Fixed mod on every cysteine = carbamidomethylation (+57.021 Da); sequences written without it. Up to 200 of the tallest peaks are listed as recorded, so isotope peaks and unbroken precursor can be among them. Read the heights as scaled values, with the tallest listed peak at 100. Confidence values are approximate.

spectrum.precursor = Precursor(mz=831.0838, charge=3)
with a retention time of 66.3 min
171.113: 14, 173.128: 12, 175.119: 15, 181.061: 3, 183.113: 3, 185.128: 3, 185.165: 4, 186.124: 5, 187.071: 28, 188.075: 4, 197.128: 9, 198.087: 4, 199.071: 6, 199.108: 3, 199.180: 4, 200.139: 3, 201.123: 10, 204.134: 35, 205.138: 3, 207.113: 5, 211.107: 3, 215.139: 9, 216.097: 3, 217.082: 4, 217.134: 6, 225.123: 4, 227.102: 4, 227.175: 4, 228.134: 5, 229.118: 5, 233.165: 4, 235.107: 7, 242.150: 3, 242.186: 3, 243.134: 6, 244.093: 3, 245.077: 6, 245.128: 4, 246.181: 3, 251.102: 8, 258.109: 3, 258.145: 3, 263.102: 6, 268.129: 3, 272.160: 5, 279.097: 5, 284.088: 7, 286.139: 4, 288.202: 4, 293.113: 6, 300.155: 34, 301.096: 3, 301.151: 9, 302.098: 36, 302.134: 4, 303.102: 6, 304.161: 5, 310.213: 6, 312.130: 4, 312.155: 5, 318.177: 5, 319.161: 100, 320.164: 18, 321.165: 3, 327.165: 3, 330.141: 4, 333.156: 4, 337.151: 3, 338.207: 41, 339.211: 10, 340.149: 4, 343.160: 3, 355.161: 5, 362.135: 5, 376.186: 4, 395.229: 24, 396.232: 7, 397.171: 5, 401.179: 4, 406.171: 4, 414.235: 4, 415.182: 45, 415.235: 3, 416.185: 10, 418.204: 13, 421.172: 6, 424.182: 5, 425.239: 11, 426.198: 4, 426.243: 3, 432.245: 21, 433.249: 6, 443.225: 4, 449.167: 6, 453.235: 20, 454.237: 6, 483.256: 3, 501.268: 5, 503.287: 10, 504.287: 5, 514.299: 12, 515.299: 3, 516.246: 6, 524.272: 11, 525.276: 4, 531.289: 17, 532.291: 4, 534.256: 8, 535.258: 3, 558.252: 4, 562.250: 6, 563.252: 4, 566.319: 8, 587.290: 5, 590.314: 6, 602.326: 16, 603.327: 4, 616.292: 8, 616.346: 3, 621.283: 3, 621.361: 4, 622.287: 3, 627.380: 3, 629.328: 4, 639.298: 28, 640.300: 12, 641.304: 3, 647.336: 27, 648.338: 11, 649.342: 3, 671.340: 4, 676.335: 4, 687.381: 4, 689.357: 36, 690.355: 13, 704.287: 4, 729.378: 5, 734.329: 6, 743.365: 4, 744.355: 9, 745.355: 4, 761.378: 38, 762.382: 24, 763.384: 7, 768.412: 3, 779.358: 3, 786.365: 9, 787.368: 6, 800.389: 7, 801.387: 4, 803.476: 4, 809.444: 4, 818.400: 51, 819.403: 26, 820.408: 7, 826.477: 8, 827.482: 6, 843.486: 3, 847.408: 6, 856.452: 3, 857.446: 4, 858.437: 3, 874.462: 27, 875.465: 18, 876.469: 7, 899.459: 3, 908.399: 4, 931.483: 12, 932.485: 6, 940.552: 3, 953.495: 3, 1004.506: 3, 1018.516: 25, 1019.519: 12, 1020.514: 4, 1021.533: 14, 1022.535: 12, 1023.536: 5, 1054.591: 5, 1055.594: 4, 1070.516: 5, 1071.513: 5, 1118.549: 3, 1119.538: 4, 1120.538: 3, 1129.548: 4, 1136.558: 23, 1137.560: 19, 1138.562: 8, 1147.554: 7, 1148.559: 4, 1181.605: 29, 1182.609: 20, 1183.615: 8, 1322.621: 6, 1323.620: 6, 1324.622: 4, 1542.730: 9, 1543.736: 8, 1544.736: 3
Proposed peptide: (pyro)-QLDLLKDGSIDYESIESAINER, probability 98%
Modified residues: cyclisation to pyroglutamate on the N-terminus | Molecular formula: C107H171N27O41 | Theoretical neutral mass: 2490.2126 Da | Precursor mass error: +6.8 ppm | Matched intensity: 27% | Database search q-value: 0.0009 | Protein match: Aluminum resistance family protein (Cthe_0794, A3DDK0) | Position in protein: 152-173 | Protein's organism: Acetivibrio thermocellus | Observed mass: 2490.230 Da
Ion assignments:
m/z 175.119: y1
m/z 197.128: a2
m/z 207.113: b2-H2O
m/z 225.123: b2
m/z 258.145: internal GSI
m/z 272.160: internal SAI
m/z 301.151: internal KDG
m/z 304.161: y2
m/z 312.155: a3
m/z 340.149: b3
m/z 401.179: y3-NH3
m/z 414.235: internal LKDG
m/z 418.204: y3
m/z 425.239: a4
m/z 426.243: a4+i
m/z 453.235: b4
m/z 454.237: b4+i
m/z 531.289: y4
m/z 532.291: y4+i
m/z 566.319: b5
m/z 602.326: y5
m/z 603.327: y5+i
m/z 689.357: y6
m/z 690.355: y6+i
m/z 800.389: y7-H2O
m/z 801.387: y7-H2O+i
m/z 809.444: b7
m/z 818.400: y7
m/z 819.403: y7+i
m/z 820.408: y7+2i
m/z 931.483: y8
m/z 932.485: y8+i
m/z 953.495: b9
m/z 1018.516: y9
m/z 1019.519: y9+i
m/z 1020.514: y9+2i
m/z 1129.548: y10-H2O
m/z 1147.554: y10
m/z 1148.559: y10+i
m/z 1181.605: b11
m/z 1182.609: b11+i
m/z 1183.615: b11+2i
m/z 1542.730: b14-H2O
m/z 1543.736: b14-H2O+i
m/z 1544.736: b14-H2O+2i

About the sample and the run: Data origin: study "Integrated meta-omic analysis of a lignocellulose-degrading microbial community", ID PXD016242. Sample details: organism: SEM1b microbial consortium (Ruminiclostridium thermocellum, Coprothermobacter proteolyticus, Methanothermobacter thermautotrophicus and others); material: cells from culture; medium: spruce cellulose medium; time: 23 h. The peptides come from proteins digested with trypsin. Fragment spectra were generated by HCD and measured on Q Exactive.